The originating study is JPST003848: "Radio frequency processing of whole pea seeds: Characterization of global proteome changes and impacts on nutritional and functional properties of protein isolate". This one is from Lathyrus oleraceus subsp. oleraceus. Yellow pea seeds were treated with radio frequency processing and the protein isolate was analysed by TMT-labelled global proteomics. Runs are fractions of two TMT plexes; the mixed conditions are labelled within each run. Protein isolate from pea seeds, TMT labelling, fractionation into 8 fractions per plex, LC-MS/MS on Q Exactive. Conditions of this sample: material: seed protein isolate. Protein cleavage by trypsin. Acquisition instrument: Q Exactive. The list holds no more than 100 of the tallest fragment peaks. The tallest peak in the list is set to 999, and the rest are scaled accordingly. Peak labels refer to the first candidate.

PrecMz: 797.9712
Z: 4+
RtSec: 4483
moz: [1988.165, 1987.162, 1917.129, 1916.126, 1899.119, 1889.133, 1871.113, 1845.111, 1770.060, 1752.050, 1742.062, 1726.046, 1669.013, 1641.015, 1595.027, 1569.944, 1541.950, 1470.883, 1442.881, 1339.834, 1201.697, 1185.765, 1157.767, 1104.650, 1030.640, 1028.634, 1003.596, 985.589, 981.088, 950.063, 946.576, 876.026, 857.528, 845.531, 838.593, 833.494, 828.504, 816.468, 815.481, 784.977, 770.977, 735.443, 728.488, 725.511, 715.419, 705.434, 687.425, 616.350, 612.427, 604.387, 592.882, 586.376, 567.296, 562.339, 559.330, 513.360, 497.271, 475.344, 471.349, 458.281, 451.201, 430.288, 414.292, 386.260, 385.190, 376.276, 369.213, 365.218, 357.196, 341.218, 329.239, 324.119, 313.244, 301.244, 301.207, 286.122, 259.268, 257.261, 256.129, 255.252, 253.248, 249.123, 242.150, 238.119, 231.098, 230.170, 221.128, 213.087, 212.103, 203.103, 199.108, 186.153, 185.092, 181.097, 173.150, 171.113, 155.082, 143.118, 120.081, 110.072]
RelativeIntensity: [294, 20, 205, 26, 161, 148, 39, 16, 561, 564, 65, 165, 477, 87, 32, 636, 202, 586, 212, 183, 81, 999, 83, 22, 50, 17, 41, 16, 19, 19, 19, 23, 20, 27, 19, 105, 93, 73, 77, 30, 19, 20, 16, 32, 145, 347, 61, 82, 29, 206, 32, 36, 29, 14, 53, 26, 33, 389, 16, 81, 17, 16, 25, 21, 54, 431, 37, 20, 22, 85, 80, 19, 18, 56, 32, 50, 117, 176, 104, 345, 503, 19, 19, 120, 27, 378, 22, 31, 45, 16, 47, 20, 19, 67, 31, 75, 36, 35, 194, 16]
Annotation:
- 376.276: y1 +K[TMT6plex]
- 475.344: y2 +V
- 604.387: y3 +E
- 705.434: y4 +T
- 833.494: y5 +Q
- 946.576: y6 +L
- 1003.596: y7 +G
- 1104.650: y8 +T
- 1201.697: y9 +P
- 329.239: b1 +[TMT6plex]-V
- 458.281: b2 +E
- 559.330: b3 +T
- 616.350: b4 +G
- 715.419: b5 +V
- 828.504: b6 +I
- 1185.765: b7 +K[TMT6plex]
- 1339.834: b9 +PG
- 1470.883: b10 +M
- 1569.944: b11 +V
- 1669.013: b12 +V
- 1770.060: b13 +T
- 1917.129: b14 +F
- 1988.165: b15 +A
- 586.376: y3-H2O
- 687.425: y4-H2O
- 815.481: y5-H2O
- 816.468: y5-NH3
- 985.589: y7-H2O
- 1752.050: b13-H2O
- 1899.119: b14-H2O
- 950.063: b14-H2O^2
- 301.244: a1
- 430.288: a2
- 1157.767: a7
- 1442.881: a10
- 1541.950: a11
- 1641.015: a12
- 1742.062: a13
- 1889.133: a14
- 143.118: internal GL-CO
- 155.082: internal PG
- 171.113: internal GL
- 181.097: internal PT-H2O
- 199.108: internal PT
- 203.103: internal ET-CO
- 213.087: internal ET-H2O
- 221.128: internal TF-CO
- 231.098: internal ET
- 238.119: internal PTG-H2O
- 242.150: internal LQ
- 249.123: internal TF
- 256.129: internal PTG
- 286.122: internal PGM
- 369.213: internal PTGL
- 385.190: internal PGMV
- 471.349: internal IK[TMT6plex]
- 497.271: internal PTGLQ
- 120.081: imm F
- 230.170: intact tag
Putative peptide: [TMT6plex]-VETGVIK[TMT6plex]PGMVVTFAPTGLQTEVK[TMT6plex]
Confidence: confident, 99%
Mods: a TMT 6/10/11-plex tag on the N-terminus, a TMT 6/10/11-plex tag on K7 and a TMT 6/10/11-plex tag on K24; Elemental formula: C137[13C]12H249N30[15N]3O40S; Precursor mass error: +1.8 ppm; Cleavages seen: 22 of 23; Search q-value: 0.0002; Order not fixed by the main ion series: P8-G9